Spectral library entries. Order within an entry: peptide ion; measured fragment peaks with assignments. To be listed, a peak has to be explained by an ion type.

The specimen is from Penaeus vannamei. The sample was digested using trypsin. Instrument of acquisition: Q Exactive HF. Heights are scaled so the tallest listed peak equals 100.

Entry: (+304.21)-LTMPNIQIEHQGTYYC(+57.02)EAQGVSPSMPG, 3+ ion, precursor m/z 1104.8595
173.092 : 100 <y2>
418.293 : 41 <b1>
650.384 : 28 <b3>
185.092 : 27 <int(SP)>
254.113 : 26 <int(SPS-H2O)>
167.081 : 17 <int(SP-H2O)>
136.076 : 15 <Y immonium>
519.343 : 15 <b2>
272.124 : 15 <int(SPS)>
1192.576 : 14 <b17^2+ isotope>
488.215 : 14 <y5>
298.122 : 13 <int(PSM-H2O)>
875.463 : 13 <b13-H2O^2+>
157.097 : 13 <int(GV)>
304.132 : 12 <y3>
316.132 : 12 <int(PSM)>
966.004 : 11 <b14^2+>
1047.533 : 11 <b15^2+>
403.164 : 10 <int(SPSM)>
104.053 : 9 <M immonium>
110.071 : 9 <H immonium>
974.569 : 9 <b6>
884.469 : 9 <b13^2+>
1192.079 : 8 <b17^2+>
501.335 : 8 <b2-H2O>
632.373 : 8 <b3-H2O>
575.247 : 8 <y6>
1344.754 : 7 <b9>
1227.601 : 7 <b18^2+>
861.479 : 7 <b5>
805.936 : 6 <b11^2+ isotope>
1291.635 : 6 <b19^2+>
244.129 : 6 <int(GVS)>
133.043 : 6 <C(cam) immonium>
1102.619 : 6 <b7>
956.993 : 5 <b14-H2O^2+>
805.433 : 5 <b11^2+>
622.389 : 5 <a3>
390.296 : 5 <a1>
1127.547 : 4 <b16^2+>
1320.112 : 4 <b20^2+>
1609.854 : 4 <b11>
290.079 : 4 <int(C(+57.02)E)>
101.071 : 3 <Q immonium>
212.103 : 3 <int(PN)>
946.565 : 3 <a6>
361.115 : 3 <int(C(+57.02)EA)>
Estimated probability: 0.99